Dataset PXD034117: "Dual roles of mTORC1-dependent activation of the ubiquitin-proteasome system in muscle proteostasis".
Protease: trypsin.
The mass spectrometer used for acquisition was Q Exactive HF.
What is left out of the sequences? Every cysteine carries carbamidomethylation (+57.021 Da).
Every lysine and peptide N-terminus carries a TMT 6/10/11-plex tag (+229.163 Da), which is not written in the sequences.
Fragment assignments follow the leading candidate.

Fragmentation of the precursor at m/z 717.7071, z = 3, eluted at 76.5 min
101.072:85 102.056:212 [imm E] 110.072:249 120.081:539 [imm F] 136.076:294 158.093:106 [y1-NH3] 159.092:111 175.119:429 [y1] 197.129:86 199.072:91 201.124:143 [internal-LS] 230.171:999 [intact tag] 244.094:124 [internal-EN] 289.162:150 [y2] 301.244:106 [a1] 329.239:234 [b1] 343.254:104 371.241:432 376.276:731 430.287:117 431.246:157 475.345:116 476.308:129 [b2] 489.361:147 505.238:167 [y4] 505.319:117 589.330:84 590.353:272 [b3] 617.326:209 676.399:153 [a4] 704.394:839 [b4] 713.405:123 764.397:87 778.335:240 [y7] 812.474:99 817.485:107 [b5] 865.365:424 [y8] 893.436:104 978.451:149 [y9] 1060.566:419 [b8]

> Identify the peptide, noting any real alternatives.
1. VFNNIGADLLSGSESENR 0.99

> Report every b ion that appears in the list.
b1, b2, b3, b4, b5 and b8.

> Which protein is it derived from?
SCY1-like protein 2 (Scyl2, Q8CFE4), residues 648 to 665.

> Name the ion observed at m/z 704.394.
Assignment for m/z 704.394: b4, i.e. the first 4 residues (VFNN), charge 1+.